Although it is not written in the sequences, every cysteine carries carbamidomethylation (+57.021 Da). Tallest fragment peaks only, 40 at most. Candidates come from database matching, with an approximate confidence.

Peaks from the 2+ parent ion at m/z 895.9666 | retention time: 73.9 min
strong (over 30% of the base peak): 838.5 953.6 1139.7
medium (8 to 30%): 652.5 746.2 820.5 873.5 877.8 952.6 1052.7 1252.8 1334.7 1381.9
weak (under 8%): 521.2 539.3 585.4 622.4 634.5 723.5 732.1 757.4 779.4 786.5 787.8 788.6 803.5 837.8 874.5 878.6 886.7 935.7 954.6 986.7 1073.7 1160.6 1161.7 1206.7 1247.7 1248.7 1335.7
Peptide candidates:
  DTGK(+8)EISVPVGDETLGR(+10) (prob. 0.99)
Molecular formula: C62[13C]12H125N15[15N]6O29 | Precursor mass error: +0.5 ppm | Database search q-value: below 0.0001
Peaks accounted for:
b5-H2O	521.2
b5	539.3
y5	585.4
b6-H2O	634.5
b6	652.5
y7	757.4
b8-H2O	820.5
b8	838.5
y9	953.6
y9 M+1	954.6
y10	1052.7
b11-H2O	1073.7
y11	1139.7
b12	1206.7
y12	1252.8
b13	1335.7
y13	1381.9

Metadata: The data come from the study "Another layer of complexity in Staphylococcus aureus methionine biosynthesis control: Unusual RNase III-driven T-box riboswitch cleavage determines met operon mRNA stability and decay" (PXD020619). The sample originates from Staphylococcus aureus subsp. aureus str. Newman. Proteins were digested with trypsin. Dissociation method: CID. Expect fragment mass errors of up to 0.5 m/z.